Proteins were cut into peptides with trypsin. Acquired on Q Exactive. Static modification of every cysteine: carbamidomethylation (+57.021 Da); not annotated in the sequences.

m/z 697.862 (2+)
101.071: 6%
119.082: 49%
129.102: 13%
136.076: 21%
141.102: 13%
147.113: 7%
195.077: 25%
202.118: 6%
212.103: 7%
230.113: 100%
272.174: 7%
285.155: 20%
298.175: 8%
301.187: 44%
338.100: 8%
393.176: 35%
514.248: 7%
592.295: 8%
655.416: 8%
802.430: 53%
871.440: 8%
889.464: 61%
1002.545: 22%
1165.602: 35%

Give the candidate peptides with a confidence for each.
TQYISPLSTDAAK
Est. probability: 99%

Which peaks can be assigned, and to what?
Imm-Q (101.071) | y_1-H2O (129.102) | Imm-Y (136.076) | y_1 (147.113) | a_2 (202.118) | b_2-H2O (212.103) | b_2 (230.113) | int ISP (298.175) | b_3 (393.176) | int PLSTD (514.248) | y_6 (592.295) | y_8 (802.430) | y_9 (889.464) | y_10 (1002.545) | y_11 (1165.602)

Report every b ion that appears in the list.
b2 and b3.

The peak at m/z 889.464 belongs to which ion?
At m/z 889.464: y_9, corresponding to the last 9 residues (SPLSTDAAK), charge 1+.

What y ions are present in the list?
y1, y6, y8, y9, y10 and y11.